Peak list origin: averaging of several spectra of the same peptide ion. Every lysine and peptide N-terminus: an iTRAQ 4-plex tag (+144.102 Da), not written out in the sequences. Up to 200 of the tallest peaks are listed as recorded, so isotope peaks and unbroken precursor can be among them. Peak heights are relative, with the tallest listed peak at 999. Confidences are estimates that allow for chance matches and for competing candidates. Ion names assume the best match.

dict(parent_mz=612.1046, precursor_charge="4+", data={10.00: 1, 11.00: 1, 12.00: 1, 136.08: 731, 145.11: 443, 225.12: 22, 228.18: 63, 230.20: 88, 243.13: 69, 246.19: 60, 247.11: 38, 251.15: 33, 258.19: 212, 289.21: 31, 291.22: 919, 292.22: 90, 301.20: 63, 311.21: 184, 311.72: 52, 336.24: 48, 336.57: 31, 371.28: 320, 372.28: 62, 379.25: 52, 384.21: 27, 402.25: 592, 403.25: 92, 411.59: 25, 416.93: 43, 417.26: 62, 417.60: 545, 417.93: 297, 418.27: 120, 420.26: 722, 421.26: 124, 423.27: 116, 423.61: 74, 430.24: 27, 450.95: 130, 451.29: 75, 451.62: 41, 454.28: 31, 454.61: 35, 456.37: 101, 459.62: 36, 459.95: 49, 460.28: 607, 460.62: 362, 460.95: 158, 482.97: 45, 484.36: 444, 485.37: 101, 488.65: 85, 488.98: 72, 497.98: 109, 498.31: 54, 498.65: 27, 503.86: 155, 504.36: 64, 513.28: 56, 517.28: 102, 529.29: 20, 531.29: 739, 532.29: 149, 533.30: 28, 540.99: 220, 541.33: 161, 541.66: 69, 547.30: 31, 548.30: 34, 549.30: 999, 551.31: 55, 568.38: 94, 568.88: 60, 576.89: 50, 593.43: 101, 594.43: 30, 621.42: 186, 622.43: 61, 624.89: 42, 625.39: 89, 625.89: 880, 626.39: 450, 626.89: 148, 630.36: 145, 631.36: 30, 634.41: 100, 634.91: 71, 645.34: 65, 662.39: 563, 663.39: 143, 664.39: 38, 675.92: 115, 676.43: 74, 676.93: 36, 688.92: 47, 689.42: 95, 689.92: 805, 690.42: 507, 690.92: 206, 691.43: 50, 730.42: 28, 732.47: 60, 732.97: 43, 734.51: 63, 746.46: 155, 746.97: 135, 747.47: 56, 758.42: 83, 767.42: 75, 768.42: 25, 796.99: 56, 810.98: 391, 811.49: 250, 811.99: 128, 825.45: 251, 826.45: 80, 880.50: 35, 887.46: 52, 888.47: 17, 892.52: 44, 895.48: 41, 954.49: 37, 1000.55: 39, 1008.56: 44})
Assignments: 291.22 (y1); 420.26 (y2); 549.30 (y3); 662.39 (y4); 825.45 (y5); 954.49 (y6); 258.19 (b1); 371.28 (b2); 484.36 (b3); 621.42 (b4); 311.21 (b4++); 734.51 (b5); 503.86 (b6++); 336.24 (b6+++); 568.38 (b7++); 379.25 (b7+++); 625.89 (b8++); 417.60 (b8+++); 689.92 (b9++); 460.28 (b9+++); 746.46 (b10++); 497.98 (b10+++); 810.98 (b11++); 540.99 (b11+++); 892.52 (b12++); 402.25 (y2-H2O); 531.29 (y3-H2O); 230.20 (a1); 456.37 (a3); 593.43 (a4); 225.12 (LE-H2O internal); 243.13 (LE internal); 251.15 (LH internal); 517.28 (KED internal); 630.36 (LKED internal); 645.34 (KEDQ internal); 136.08 (imm. Y); 145.11 (cleaved tag); 292.22 (y1 isotope); 311.72 (b4++ isotope); 336.57 (b6+++ isotope); 372.28 (b2 isotope); 403.25 (y2-H2O isotope); 417.93 (b8+++ isotope); 418.27 (b8+++ 2nd isotope); 421.26 (y2 isotope); 460.62 (b9+++ isotope); 460.95 (b9+++ 2nd isotope); 485.37 (b3 isotope); 498.31 (b10+++ isotope); 498.65 (b10+++ 2nd isotope); 504.36 (b6++ isotope); 532.29 (y3-H2O isotope); 533.30 (y3-H2O 2nd isotope); 541.33 (b11+++ isotope); 541.66 (b11+++ 2nd isotope); 568.88 (b7++ isotope); 594.43 (a4 isotope); 622.43 (b4 isotope); 626.39 (b8++ isotope); 626.89 (b8++ 2nd isotope); 631.36 (LKED internal isotope); 663.39 (y4 isotope); 664.39 (y4 2nd isotope); 690.42 (b9++ isotope); 690.92 (b9++ 2nd isotope); 691.43 (b9++ 3rd isotope); 746.97 (b10++ isotope); 747.47 (b10++ 2nd isotope); 811.49 (b11++ isotope); 811.99 (b11++ 2nd isotope); 826.45 (y5 isotope)
Best candidate: IILHLKEDQLEYLEEK (confident)
Chemical formula: C104[13C]9H185N24[15N]3O32
Theoretical neutral mass: 2444.3892 Da
Bonds covered: 15 of 15
Residues the ladder does not order: none

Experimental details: The sample originates from Plasmodium falciparum. Fragmented using HCD.